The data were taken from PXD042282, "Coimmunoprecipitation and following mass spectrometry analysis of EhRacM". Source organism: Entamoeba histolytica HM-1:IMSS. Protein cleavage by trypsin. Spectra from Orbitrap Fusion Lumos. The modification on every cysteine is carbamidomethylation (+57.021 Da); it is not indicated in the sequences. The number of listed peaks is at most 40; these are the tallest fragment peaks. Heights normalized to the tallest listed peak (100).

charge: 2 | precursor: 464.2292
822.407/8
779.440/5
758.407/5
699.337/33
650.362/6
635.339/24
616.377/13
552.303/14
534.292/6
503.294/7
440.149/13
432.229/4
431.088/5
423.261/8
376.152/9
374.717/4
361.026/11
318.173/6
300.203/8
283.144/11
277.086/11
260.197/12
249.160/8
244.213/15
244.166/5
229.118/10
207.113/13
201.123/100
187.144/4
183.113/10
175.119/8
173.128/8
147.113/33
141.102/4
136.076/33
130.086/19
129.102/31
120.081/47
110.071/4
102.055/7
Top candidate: DLM(+15.99)EYLK
Reliability: 99%
Modifications: oxidation on M3 | Chemical formula: C41H66N8O14S | Monoisotopic mass: 926.4419 Da | Precursor error: +2.1 ppm | Cleavages seen: 5 of 6 | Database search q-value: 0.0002 | Stretches of unproven order: D1-L2
What each peak is: y(1)+ (147.113), y(2)+ (260.197), y(3)+ (423.261), y(4)+ (552.303), y(5)+ (699.337), b(2)+ (229.118), b(3)+ (376.152), y(1)-H2O+ (129.102), y(1)-NH3+ (130.086), y(4)-H2O+ (534.292), y(5)-CH4SO+ (635.339), a(2)+ (201.123), precursor-CH4SO++ (432.229), int(M(+15.99)E) (277.086), int(M(+15.99)EY) (440.149), E immonium (102.055), Y immonium (136.076)